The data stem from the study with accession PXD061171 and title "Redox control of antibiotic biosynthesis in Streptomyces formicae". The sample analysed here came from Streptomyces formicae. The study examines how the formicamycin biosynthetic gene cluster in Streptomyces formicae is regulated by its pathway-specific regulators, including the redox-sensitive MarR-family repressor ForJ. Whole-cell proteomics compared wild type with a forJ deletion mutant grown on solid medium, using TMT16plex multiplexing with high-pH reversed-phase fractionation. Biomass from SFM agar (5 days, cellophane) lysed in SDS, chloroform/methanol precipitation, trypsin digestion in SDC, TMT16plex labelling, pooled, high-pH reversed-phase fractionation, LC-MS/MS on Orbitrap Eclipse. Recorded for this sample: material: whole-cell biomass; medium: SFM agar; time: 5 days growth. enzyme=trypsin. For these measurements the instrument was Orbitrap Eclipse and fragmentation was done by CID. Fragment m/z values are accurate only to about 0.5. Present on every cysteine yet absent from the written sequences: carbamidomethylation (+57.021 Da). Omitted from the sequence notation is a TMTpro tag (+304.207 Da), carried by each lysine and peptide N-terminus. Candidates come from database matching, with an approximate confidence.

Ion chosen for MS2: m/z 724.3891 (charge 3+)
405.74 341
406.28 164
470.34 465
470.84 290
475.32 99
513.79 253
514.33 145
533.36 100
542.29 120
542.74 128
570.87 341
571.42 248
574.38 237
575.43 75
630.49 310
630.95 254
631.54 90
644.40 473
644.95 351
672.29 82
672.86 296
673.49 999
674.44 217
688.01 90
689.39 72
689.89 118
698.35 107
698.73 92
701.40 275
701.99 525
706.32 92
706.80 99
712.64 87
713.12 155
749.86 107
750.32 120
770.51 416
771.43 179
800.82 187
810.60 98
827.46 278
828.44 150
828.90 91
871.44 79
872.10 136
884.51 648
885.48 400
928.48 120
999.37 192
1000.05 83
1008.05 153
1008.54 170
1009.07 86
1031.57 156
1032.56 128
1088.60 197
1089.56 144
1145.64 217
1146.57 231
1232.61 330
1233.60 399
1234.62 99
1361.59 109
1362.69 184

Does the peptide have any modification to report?
Modifications to report: none.

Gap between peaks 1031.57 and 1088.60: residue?
A gap of 57.03 fits glycine (G), residue mass 57.02.

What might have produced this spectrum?
* AVVVHESGGFGGPGGEIAAR, 0.99

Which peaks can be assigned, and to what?
| m/z | ion |
|---|---|
| 405.74 | b5++ |
| 470.34 | b6++ |
| 475.32 | b2 |
| 513.79 | b7++ |
| 542.29 | b8++ or y5-NH3 |
| 570.87 | b9++ |
| 574.38 | b3 |
| 575.43 | b3 iso1 |
| 644.40 | b10++ |
| 673.49 | b4 or y7 |
| 701.40 | b12++ |
| 749.86 | y16++ or b13++ |
| 770.51 | y8 |
| 771.43 | y8 iso1 |
| 810.60 | b5 |
| 827.46 | y9 |
| 828.44 | y9 iso1 |
| 871.44 | b16++ |
| 884.51 | y10 |
| 885.48 | y10 iso1 |
| 928.48 | b17++ |
| 999.37 | b19++ |
| 1031.57 | y11 |
| 1032.56 | y11 iso1 |
| 1088.60 | y12 |
| 1089.56 | y12 iso1 |
| 1145.64 | y13 |
| 1232.61 | y14 |
| 1361.59 | y15 |

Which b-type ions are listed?
b2, b3, b5, b6, b7, b9, b10, b12, b16, b17 and b19.

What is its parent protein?
3-methyl-2-oxobutanoate dehydrogenase (2-methylpropanoyl-transferring) (KY5_4121, A0A291QBQ8), residues 271 to 290.

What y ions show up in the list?
y8, y9, y10, y11, y12, y13, y14 and y15.

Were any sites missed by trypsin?
No site was missed.